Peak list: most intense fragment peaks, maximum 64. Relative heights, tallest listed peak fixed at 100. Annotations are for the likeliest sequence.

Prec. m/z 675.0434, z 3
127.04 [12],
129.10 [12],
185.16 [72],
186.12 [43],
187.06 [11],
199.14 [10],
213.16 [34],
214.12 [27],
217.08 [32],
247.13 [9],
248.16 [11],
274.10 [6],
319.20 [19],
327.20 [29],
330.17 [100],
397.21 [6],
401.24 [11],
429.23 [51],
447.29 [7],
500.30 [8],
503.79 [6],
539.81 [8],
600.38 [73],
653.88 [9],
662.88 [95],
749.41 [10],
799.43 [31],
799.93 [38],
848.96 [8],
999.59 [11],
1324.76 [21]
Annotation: y2 +TK 248.16 | y3 +A 319.20 | y4 +K 447.29 | y9 999.59 | y9++ 500.30 | y12 +PID 1324.76 | y12++ 662.88 | y15++ +TGD 799.43 | y16++ +V 848.96 | b2 +IV 213.16 | b3 +N 327.20 | y1-H2O 129.10 | y12-H2O++ 653.88 | a2 185.16 | internal-VN-CO 186.12 | internal-VN 214.12 | internal-TGD 274.10 | y15++ isotope 799.93
ID: IVNVTGDPIDERGPIKATK [90%]
Elemental formula: C88H151N25O29
Precursor mass error: -1.3 ppm
Intensity explained: 59%
Bond coverage: 8 of 18
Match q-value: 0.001
Order taken from the database: I1-V2, T5-D7, P8-D10, E11-I15, T18-K19

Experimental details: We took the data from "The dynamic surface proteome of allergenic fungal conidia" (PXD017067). Conditions of this sample: material: resting conidia. Digestion was done with trypsin. The data come from Q Exactive.